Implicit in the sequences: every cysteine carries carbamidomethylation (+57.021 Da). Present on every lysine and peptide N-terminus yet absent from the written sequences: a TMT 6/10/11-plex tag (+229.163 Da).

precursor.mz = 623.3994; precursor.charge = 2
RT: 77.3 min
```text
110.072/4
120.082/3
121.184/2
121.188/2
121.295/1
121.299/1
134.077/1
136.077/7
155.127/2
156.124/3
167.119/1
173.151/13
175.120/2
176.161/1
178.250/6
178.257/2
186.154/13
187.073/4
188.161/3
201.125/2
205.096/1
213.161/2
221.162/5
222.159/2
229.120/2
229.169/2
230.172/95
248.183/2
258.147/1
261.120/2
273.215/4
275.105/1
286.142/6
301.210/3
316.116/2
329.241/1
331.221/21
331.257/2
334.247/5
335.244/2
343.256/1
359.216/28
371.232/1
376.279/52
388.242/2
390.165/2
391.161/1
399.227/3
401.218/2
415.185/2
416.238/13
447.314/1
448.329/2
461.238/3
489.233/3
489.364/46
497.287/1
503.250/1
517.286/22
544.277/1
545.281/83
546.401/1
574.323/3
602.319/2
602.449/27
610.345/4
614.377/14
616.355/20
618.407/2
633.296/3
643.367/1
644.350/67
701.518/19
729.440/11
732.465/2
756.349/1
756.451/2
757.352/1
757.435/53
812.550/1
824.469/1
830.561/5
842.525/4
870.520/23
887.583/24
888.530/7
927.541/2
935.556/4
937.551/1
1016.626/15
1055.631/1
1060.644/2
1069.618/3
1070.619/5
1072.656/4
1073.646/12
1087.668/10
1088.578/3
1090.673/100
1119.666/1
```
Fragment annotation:
mz,ion
376.279,y1+
489.364,y2+
602.449,y3+
701.518,y4+
830.561,y5+
887.583,y6+
359.216,b1+
416.238,b2+
545.281,b3+
644.350,b4+
757.435,b5+
870.520,b6+
812.550,y5-H2O+
331.221,a1+
388.242,a2+
517.286,a3+
616.355,a4+
729.440,a5+
842.525,a6+
187.073,internal GE
201.125,internal EV-CO
213.161,internal VI
229.120,internal EV
286.142,internal GEV
399.227,internal GEVI
230.172,cleaved tag
Top candidate: EGEVILK - 0.99
Cleavages seen: 6 of 6
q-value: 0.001
Protein: Transcriptional regulator, AbrB family (Dhaf_0133, B8FZB9)
Observed mass: 1244.784 Da
Stretches of unproven order: none

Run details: The biological material was derived from Desulfitobacterium hafniense DCB-2. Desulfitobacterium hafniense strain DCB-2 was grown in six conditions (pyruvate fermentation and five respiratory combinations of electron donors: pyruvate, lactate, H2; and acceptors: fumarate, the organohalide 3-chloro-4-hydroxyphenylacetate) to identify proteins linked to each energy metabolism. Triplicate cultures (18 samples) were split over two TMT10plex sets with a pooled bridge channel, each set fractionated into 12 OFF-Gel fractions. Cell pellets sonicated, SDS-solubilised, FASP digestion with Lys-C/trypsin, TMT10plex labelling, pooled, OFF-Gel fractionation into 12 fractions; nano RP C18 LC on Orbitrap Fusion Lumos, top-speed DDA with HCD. Sample details: strain: DCB-2; material: cells; extract: OFF-Gel peptide fraction; fraction: 02. Proteins were cut into peptides with trypsin. Instrument: Orbitrap Fusion Lumos (fragmentation by HCD).